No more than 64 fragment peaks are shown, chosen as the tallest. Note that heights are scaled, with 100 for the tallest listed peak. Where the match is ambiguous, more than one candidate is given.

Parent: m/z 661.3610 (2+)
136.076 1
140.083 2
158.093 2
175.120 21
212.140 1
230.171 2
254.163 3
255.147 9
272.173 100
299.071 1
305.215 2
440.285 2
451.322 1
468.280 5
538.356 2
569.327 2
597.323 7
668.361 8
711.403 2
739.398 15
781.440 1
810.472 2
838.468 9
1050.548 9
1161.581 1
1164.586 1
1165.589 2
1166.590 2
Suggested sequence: [TMTpro]-YEAAVPDPR
Posterior probability: 99%
Competing matches: none
Calculated mass: 1320.6999 Da
Precursor mass error: +5.7 ppm
Matched intensity: 93%
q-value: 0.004
Source protein: Beta-1,4-glucuronyltransferase 1 (B4gat1, Q8BWP8)
Species: Mus musculus
Neutral mass: 1320.707 Da
Residues the ladder does not order: P6-D7
Matched peaks: 272.173: y2+; 175.120: y1+; 739.398: b4+; 1050.548: b7+; 838.468: b5+; 255.147: y2-NH3+; 668.361: b3+; 597.323: b2+; 468.280: b1+; 254.163: y2-H2O+; 440.285: a1+; 711.403: a4+; 810.472: a5+; 305.215: cleaved tag; 569.327: a2+; 158.093: y1-NH3+; 136.076: Y immonium

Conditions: The sample comes from Mus musculus. Hippocampal tissue fractions run on short gels, in-gel trypsin digestion, TMT18-plex labelling, pooled, basic pH RP fractionation, nano C18 90 min gradient LC-MS/MS on Orbitrap Exploris 480, data-dependent HCD. The sample: run type: fraction series; material: hippocampus; fraction: 27. Digestion protease: trypsin. The fragmentation method was HCD, and the measurements were made on Orbitrap Exploris 480.